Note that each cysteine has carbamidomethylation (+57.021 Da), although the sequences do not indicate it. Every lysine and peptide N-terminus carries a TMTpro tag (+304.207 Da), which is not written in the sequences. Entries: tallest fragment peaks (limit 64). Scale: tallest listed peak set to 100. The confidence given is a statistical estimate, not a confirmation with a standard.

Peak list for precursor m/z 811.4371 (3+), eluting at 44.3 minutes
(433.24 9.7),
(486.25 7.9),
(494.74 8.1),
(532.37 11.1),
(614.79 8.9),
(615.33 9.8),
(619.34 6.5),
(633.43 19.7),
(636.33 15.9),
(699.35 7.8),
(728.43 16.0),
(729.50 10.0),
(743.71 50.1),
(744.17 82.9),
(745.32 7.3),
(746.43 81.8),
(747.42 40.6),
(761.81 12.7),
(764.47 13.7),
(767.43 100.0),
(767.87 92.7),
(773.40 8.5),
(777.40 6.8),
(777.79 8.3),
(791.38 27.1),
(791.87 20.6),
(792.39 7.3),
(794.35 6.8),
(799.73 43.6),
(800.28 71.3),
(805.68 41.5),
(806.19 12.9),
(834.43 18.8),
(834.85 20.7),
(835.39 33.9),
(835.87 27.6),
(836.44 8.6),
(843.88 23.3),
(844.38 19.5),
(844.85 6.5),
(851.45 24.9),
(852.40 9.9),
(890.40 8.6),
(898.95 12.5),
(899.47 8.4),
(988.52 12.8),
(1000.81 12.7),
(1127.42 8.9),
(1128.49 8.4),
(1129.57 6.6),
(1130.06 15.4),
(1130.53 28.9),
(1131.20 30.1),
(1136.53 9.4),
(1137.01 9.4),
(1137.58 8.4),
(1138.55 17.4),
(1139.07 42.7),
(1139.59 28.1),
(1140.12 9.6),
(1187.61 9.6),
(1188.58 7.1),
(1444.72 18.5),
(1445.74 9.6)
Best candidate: QVTIPSQEQEHSQKAN, very high
Mods: only the fixed ones | Calculated monoisotopic mass: 2431.2952 Da | Explained intensity: 47% | Bond coverage: 11 of 15 | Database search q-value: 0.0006 | Termini: one end was not made by the enzyme | Residues the ladder does not order: P5-E8, Q9-E10
Ions assigned: {"b1": 433.24, "y6²⁺": 494.74, "b2": 532.37, "b3-H2O": 615.33, "y3-NH3": 619.34, "b3": 633.43, "y3": 636.33, "b4-H2O": 728.43, "b14³⁺": 743.71, "b4": 746.43, "b4 isotope": 747.42, "y4": 764.47, "b15³⁺": 767.43, "b11²⁺": 791.38, "precursor-H2O³⁺": 805.68, "y5-NH3": 834.43, "b12²⁺": 835.39, "y12²⁺": 843.88, "y5": 851.45, "y5 isotope": 852.40, "b13²⁺": 898.95, "y6": 988.52, "y15²⁺": 1000.81, "b8": 1187.61, "b8 isotope": 1188.58, "b10": 1444.72, "b10 isotope": 1445.74}

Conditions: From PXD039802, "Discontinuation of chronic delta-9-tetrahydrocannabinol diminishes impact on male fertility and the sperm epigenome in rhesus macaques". Species: Macaca mulatta. The sample: run type: fraction series; material: seminal fluid; mixed conditions: pre-THC, moderate THC, heavy THC and post-discontinuation samples plus pooled reference. Proteins were digested with trypsin. Spectrometer: Orbitrap Fusion. Fragment m/z values are accurate only to about 0.5.